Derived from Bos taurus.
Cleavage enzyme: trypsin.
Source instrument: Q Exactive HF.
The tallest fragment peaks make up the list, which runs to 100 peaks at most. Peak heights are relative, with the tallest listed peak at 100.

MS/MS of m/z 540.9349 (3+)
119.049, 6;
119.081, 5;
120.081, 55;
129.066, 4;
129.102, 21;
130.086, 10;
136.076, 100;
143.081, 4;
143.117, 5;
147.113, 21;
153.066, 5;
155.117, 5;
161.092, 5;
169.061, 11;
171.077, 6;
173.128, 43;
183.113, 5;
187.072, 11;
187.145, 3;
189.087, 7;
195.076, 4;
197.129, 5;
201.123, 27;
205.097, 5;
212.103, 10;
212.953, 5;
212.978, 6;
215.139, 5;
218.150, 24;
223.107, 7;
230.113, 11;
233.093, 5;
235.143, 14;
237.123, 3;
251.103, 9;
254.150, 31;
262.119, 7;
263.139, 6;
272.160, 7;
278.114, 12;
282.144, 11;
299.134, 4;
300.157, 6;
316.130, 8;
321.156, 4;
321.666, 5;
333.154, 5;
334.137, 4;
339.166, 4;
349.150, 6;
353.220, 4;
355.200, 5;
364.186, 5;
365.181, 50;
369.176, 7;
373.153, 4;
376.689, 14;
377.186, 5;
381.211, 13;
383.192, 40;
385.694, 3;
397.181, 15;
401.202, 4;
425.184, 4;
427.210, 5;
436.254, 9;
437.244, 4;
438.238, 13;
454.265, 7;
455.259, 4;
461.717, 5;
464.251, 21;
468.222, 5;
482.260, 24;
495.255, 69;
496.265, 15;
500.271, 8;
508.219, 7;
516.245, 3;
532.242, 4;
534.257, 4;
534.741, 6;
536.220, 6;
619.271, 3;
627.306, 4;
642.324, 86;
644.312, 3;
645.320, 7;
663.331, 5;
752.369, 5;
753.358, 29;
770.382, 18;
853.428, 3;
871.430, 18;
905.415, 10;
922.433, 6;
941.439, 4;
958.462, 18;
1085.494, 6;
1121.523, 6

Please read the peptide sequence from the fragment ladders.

The precursor sits at m/z 540.9349 with charge 3+, so the neutral mass is 1619.783 Da.

y ladder from the C-terminus, baseline water + proton = 19.018:
y1 147.113: +128.095 = K
y2 218.150: +71.037 = A
y3 381.211: +163.061 = Y
y4 438.238: +57.027 = G
y5 495.255: +57.017 = G
y6 642.324: +147.069 = F
y7 770.382: +128.058 = Q
y8 871.430: +101.048 = T
y9 958.462: +87.032 = S
y10 1121.523: +163.061 = Y
Gap from the last y ion to MH+: 499.27 = a gap (residues unknown)

b series, read from the N-terminus, beginning at a proton (1.007):
b? 187.072: +186.065 = possibly W, or A + D, or E + G
b? 300.157: +113.085 = L/I
b? 401.202: +101.045 = T
b? 500.271: +99.069 = V
b? 663.331: +163.060 = Y

Combined: [186.065]LTVYSTQFGGYAK. These steps give only the mass of each gap. I and L are not distinguished.

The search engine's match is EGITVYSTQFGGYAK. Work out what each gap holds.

186.065 Da is EG, whose residues add up to 186.064.
The whole peptide comes to 1619.783 Da, against 1619.783 measured.

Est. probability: 0.99
Annotated peaks:
mz,ion
120.08,imm(F)
129.10,y1-H2O
130.09,y1-NH3
136.08,imm(Y)
147.11,y1
161.09,int ST-CO
169.06,b2-H2O
171.08,int ST-H2O
187.07,b2
187.15,int IT-CO
189.09,int ST
197.13,int IT-H2O
201.12,y2-NH3
205.10,int FG
212.10,int TQ-H2O
215.14,int IT
218.15,y2
223.11,int YS-CO
230.11,int TQ
233.09,int YS-H2O
235.14,int VY-CO
251.10,int YS
262.12,int FGG
263.14,int VY
272.16,a3
278.11,int GGY
282.14,b3-H2O
300.16,b3
321.67,y6++
333.15,int QFG
349.15,int GGYA
364.19,y3-NH3
377.19,y7-NH3++
381.21,y3
383.19,b4-H2O
385.69,y7++
401.20,b4
425.18,int FGGY
427.21,y8-H2O++
438.24,y4
482.26,b5-H2O
495.26,y5
500.27,b5
642.32,y6
645.32,b6-H2O
663.33,b6
753.36,y7-NH3
770.38,y7
871.43,y8
941.44,y9-NH3
958.46,y9
1121.52,y10